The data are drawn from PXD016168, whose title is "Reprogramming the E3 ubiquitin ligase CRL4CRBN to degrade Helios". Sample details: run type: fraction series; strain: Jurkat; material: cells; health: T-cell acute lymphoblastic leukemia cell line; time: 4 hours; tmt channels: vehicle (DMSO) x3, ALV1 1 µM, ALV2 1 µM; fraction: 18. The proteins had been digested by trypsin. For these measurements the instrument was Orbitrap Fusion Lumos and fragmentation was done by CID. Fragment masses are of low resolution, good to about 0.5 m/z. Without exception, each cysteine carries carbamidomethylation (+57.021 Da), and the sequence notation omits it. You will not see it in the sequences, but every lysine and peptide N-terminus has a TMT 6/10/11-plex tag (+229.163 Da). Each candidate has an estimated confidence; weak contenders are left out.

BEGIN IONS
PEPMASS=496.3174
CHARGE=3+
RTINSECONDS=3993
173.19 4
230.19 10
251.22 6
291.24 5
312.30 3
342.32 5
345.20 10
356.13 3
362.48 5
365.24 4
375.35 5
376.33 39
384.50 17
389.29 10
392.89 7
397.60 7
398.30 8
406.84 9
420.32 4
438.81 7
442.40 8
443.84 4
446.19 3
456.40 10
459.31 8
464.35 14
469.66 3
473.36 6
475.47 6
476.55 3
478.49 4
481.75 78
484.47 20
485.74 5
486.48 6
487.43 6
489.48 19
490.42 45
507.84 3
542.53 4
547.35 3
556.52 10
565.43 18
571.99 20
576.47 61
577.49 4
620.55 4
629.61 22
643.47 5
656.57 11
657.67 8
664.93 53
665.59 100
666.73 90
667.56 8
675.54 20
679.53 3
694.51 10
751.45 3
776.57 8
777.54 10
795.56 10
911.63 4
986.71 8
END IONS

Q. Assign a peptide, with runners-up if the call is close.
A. DRPLTVSLK
Match confidence: secure
Lower-ranked matches: none in contention

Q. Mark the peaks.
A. 251.22 b2++; 345.20 b1+; 376.33 y1+; 406.84 b5++; 456.40 b6++; 473.36 a2+; 489.48 y2+; 490.42 prec-H2O+++; 556.52 b8++; 571.99 y8++; 576.47 y3+; 577.49 y3+ iso1; 675.54 y4+; 694.51 b4-NH3+; 776.57 y5+; 795.56 b5-NH3+; 911.63 b6+; 986.71 y7+

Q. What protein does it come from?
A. G kinase-anchoring protein 1 (GKAP1, Q5VSY0), residues 174 to 182.

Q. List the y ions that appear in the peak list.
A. y1, y2, y3, y4, y5, y7 and y8.